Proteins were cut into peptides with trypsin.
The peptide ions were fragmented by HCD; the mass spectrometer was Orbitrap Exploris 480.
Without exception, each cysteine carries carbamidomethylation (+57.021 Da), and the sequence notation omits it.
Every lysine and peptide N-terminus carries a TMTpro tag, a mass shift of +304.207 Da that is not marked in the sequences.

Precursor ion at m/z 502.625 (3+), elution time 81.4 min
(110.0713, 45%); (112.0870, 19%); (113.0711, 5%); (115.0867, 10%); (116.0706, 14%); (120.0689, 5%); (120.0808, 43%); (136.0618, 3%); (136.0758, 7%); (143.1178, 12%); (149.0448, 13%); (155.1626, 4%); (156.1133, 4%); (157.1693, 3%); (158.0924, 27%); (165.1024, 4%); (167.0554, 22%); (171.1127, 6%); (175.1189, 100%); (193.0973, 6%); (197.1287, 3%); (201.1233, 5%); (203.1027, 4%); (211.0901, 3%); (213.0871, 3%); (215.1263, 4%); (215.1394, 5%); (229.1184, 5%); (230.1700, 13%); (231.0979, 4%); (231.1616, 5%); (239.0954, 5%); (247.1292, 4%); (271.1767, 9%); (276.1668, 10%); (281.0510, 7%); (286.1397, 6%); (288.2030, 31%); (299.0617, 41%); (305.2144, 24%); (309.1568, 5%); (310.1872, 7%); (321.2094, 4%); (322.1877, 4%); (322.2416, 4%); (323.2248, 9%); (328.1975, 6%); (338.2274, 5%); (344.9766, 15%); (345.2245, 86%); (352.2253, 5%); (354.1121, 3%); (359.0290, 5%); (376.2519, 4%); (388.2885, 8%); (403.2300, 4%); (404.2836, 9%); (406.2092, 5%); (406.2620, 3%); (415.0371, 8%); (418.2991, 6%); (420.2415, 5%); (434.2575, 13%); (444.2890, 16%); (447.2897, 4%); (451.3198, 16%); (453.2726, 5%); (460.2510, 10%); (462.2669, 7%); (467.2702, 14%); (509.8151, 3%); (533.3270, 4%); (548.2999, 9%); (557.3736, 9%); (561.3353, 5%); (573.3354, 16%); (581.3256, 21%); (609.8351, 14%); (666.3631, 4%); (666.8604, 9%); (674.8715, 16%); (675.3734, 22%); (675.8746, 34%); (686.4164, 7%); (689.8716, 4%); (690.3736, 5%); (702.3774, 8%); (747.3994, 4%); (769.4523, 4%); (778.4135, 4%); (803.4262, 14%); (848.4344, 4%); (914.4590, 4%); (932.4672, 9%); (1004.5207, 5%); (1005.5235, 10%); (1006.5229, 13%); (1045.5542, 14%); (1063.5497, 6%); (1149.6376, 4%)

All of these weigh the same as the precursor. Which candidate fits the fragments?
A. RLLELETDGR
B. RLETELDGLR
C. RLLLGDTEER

Best fit: B

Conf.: 99%
Identified fragments: 112.0870: immonium R-17; 158.0924: y1-17; 175.1189: y1; 231.1616: b1(2+); 271.1767: y2-17; 286.1397: internal-LDG; 288.2030: y2; 305.2144: tag ion; 328.1975: y3-17; 345.2245: y3; 352.2253: b3(2+); 460.2510: y4; 467.2702: b5(2+); 557.3736: b2-17; 573.3354: y5; 581.3256: b7(2+); 609.8351: b8(2+); 686.4164: b3-17; 702.3774: y6; 803.4262: y7; 914.4590: y8-18; 932.4672: y8; 1045.5542: y9